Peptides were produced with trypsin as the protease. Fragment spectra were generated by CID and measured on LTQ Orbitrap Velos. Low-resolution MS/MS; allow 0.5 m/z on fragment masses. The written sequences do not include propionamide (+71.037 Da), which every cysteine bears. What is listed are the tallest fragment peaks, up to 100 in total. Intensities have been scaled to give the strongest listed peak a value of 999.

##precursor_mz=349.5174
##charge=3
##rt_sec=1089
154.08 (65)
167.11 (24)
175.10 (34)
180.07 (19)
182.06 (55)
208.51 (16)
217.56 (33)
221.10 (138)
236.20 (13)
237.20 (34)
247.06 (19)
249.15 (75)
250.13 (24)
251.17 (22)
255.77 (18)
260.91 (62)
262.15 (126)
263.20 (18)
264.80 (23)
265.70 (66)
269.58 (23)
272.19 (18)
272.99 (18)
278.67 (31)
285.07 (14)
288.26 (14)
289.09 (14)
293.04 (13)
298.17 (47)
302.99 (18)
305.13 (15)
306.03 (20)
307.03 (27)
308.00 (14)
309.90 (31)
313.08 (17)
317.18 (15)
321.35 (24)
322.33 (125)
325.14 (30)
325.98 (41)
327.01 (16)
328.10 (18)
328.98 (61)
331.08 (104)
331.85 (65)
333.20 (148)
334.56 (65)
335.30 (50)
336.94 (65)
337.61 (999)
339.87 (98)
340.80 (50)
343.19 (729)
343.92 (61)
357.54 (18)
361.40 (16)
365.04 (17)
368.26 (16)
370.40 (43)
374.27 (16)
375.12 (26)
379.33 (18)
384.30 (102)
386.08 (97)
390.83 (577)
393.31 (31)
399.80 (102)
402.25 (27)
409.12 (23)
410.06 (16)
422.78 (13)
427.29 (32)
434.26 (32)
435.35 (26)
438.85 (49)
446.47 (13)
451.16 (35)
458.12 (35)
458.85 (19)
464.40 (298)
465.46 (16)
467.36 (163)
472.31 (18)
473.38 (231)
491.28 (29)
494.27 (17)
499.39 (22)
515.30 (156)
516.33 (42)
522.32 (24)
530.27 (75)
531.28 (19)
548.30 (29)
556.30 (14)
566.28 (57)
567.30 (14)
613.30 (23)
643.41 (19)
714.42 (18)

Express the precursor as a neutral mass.
1045.530 Da, where the mass equals 3 times (m/z − 1.00728).

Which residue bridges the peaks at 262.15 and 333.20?
Observed 71.05, residue mass 71.04, matched to alanine (A).

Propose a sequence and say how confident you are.
  TFHIGGTASR (prob. 99%)

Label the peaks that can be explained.
390.83: y_8-18(2+)
464.40: y_9-18(2+)
473.38: y_9(2+)
333.20: y_3
221.10: a_2
262.15: y_2
322.33: y_7-18(2+)
331.08: y_7(2+)
384.30: b_8-18(2+)
399.80: y_8(2+)
386.08: b_3
249.15: b_2
175.10: y_1
434.26: y_4
491.28: y_5
548.30: y_6
613.30: b_6
499.39: b_4

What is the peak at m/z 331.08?
The signal at m/z 331.08 is annotated y_7(2+): the last 7 residues (IGGTASR), charge 2+.

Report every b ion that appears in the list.
b2, b3, b4 and b6.

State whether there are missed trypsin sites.
Count: 0.